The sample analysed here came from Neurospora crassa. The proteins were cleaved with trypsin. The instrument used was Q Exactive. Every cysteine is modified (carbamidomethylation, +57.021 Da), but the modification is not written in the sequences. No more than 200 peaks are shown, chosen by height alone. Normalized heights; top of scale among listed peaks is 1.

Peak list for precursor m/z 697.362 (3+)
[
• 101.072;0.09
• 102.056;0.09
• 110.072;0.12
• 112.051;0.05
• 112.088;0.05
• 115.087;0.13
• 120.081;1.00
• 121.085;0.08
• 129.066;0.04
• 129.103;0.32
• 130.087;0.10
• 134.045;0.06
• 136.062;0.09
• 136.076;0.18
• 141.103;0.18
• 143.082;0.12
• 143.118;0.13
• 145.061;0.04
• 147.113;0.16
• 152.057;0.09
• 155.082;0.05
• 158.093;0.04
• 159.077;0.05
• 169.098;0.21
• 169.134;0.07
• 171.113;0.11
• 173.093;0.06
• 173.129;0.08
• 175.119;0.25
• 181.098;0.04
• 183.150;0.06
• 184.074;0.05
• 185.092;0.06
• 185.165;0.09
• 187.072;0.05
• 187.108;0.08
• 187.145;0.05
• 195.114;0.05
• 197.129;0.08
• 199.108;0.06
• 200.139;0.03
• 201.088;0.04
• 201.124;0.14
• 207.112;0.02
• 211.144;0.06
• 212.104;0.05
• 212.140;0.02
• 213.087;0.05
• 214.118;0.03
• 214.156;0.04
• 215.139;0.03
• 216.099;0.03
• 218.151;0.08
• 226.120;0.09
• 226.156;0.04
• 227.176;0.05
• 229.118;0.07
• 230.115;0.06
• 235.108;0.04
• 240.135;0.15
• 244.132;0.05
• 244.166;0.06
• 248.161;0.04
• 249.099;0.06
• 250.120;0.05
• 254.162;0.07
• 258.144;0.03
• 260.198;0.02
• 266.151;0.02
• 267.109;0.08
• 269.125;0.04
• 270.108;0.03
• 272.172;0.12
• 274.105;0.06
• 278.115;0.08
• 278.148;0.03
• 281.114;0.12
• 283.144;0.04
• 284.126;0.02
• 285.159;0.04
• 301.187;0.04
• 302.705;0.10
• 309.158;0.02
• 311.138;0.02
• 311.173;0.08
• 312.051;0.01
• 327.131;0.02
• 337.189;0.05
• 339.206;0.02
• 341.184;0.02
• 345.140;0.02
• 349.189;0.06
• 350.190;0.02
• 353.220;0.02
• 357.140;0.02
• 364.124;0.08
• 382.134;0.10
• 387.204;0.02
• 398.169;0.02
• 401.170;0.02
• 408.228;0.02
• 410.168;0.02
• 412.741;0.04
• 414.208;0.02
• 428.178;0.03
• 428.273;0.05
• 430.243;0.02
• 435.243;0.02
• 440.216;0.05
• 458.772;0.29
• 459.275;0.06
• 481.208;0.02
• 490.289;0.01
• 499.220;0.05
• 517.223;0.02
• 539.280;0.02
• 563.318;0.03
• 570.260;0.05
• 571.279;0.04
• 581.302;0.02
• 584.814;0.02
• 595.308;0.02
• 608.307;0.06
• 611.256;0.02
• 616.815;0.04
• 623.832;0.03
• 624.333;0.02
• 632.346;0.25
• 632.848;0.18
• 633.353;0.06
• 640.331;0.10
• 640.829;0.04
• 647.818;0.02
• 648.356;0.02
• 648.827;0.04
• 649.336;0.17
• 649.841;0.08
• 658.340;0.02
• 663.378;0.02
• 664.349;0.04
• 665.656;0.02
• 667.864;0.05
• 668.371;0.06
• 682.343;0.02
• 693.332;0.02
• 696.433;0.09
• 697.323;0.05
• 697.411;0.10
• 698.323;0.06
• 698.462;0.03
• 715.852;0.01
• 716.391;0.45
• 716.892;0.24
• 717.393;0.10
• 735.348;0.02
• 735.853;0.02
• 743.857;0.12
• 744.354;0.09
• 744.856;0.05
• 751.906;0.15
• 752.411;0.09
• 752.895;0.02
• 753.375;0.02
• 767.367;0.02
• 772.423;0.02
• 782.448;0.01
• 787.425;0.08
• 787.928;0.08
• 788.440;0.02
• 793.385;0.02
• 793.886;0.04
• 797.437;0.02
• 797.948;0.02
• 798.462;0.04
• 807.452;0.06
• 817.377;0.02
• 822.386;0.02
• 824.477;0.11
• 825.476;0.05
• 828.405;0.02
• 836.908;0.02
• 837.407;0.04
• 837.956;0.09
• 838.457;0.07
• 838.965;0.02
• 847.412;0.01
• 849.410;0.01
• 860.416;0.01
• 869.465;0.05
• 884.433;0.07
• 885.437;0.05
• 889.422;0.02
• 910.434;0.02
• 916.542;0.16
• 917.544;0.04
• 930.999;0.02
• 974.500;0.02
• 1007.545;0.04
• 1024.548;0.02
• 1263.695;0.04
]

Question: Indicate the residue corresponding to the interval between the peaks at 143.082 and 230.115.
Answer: Delta = 87.033; match: serine (S) (residue mass 87.032).

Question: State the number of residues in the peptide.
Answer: Number of residues: 22.

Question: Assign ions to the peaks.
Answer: 102.06: imm E, 112.09: imm R-NH3, 115.09: a2, 143.08: b2, 158.09: y1-NH3, 175.12: y1, 212.10: b3-H2O, 214.12: int AAA, 216.10: int ASG, 226.12: int TAA-H2O, 230.12: b3, 240.14: int AAP, 244.13: int TAA, 254.16: y2-H2O, 266.15: int PAP, 269.13: b4-H2O, 272.17: y2, 274.11: int SGE, 311.17: int AAPA, 337.19: int APAP, 341.18: int TAAP, 345.14: int ASGE, 398.17: b5-H2O, 408.23: int PAPAA, 412.74: y7^2, 428.27: y3, 440.22: int PAAAE, 499.22: b6-H2O, 517.22: b6, 570.26: b7-H2O, 623.83: y12-NH3^2, 624.33: y12-NH3^2 M+1, 632.35: y12^2, 632.85: y12^2 M+1, 633.35: y12^2 M+2, 667.86: y13^2, 668.37: y13^2 M+1, 716.39: y14^2, 716.89: y14^2 M+1, 717.39: y14^2 M+2, 751.91: y15^2, 752.41: y15^2 M+1, 787.43: y16^2, 787.93: y16^2 M+1, 807.45: y7-NH3, 824.48: y7, 825.48: y7 M+1, 837.96: y17^2, 838.46: y17^2 M+1, 838.97: y17^2 M+2, 931.00: y19^2, 974.50: y20^2, 1007.55: y9-NH3, 1024.55: y9, 1263.70: y12

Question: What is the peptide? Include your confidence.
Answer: AASGETAAPAPAAAEPVAERPR
ID confidence: 99%

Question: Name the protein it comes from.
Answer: Eukaryotic translation initiation factor 3 subunit A (eif3a, Q7RWT1), residues 943 to 964.

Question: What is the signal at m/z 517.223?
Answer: The ion b6 gives the peak at m/z 517.223; it corresponds to the first 6 residues (AASGET), charge 1+.

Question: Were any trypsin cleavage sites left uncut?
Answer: None were missed.